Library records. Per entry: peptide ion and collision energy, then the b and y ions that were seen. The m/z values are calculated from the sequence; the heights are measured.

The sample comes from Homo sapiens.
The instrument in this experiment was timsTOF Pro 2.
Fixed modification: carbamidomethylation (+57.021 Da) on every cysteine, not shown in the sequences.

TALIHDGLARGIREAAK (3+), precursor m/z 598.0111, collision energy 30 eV
697.387:999 "y13++"
753.929:503 "y14++"
571.344:370 "y11++"
810.471:357 "y15++"
628.857:222 "y12++"
399.260:137 "b4"
286.176:114 "b3"
536.319:103 "b5"
450.772:101 "y8++"
845.989:65 "y16++"
524.799:63 "b10++"
823.460:62 "b16++"
687.902:54 "b13++"
651.346:53 "b6"
687.415:43 "y6"
708.367:39 "b7"
1141.680:31 "y11"
892.489:20 "b9"
1256.707:18 "y12"
744.436:12 "y7"

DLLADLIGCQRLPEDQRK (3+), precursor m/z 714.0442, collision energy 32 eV
899.965:999 "y15++"
342.202:927 "b3"
413.239:891 "b4"
229.118:819 "b2"
772.395:760 "y6"
386.701:729 "y6++"
693.849:603 "y11++"
864.447:558 "y14++"
528.266:544 "b5"
628.327:540 "b11++"
806.933:540 "y13++"
855.430:518 "b15++"
665.338:477 "y10++"
750.391:477 "y12++"
431.272:441 "y3"
585.323:419 "y9++"
641.350:419 "b6"
521.294:373 "y8++"
811.456:310 "b8"
956.507:292 "y16++"
675.342:288 "y5"
733.395:288 "b13++"
1099.545:283 "b10"
885.479:252 "y7"
754.435:171 "b7"

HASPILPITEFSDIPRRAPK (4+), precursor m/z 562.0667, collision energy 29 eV
708.883:999 "y12++"
813.952:634 "y14++"
619.356:587 "b6"
506.272:491 "b5"
829.493:328 "b8"
593.838:280 "y10++"
471.304:269 "y4"
310.182:256 "b6++"
658.359:213 "y11++"
765.425:213 "y13++"
870.494:195 "y15++"
520.304:180 "y9++"
296.135:170 "b3"
358.708:154 "b7++"
724.458:137 "y6"
393.188:130 "b4"
837.542:65 "y7"
419.275:41 "y7++"